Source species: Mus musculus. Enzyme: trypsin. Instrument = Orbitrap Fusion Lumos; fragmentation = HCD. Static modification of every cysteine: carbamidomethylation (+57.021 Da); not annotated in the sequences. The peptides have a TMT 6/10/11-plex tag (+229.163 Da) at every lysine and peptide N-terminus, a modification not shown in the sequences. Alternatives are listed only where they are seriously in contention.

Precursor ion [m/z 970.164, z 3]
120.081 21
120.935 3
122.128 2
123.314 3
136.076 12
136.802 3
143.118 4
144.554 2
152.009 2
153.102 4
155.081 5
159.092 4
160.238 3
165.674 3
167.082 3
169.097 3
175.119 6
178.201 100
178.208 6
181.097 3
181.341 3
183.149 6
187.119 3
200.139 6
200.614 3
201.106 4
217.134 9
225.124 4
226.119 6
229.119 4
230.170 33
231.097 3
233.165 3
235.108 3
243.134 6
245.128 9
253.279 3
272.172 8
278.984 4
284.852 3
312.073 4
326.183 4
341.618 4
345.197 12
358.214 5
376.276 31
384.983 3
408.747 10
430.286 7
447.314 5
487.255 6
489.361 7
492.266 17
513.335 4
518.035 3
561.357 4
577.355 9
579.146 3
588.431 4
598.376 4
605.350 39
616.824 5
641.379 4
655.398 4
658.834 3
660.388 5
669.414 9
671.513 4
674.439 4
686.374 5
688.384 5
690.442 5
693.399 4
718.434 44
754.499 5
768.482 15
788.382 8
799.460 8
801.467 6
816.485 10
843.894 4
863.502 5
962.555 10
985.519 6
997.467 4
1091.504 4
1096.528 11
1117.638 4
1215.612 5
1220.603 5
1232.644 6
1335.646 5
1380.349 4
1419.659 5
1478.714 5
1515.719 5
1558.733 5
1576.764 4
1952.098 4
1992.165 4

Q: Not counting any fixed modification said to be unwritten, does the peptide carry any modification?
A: No, there is none to report.

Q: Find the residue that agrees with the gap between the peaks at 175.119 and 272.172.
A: Subtraction gives 97.053, which matches the residue mass of proline (P) (97.053).

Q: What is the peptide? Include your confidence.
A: {"DFLLPFLEEPMDTEADLQFRPR": "very strong, 99%"}

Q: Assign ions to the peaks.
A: 120.081 (imm(F)) | 175.119 (y1) | 230.170 (whole tag) | 272.172 (y2) | 345.197 (b1) | 358.214 (int(LPF)) | 408.747 (y6^2) | 487.255 (int(PFLE)) | 492.266 (b2) | 577.355 (a3) | 605.350 (b3) | 616.824 (y10^2) | 686.374 (y5-NH3) | 690.442 (a4) | 718.434 (b4) | 788.382 (y13^2) | 799.460 (y6-NH3) | 816.485 (y6) | 843.894 (y14-H2O^2) | 962.555 (b6) | 985.519 (y8-NH3) | 1215.612 (y10-NH3) | 1232.644 (y10) | 1478.714 (y12) | 1558.733 (y13-NH3)

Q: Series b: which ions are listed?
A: b1, b2, b3, b4 and b6.

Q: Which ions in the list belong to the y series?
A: y1, y2, y6, y10, y12 and y13.

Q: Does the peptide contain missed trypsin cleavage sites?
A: It has none.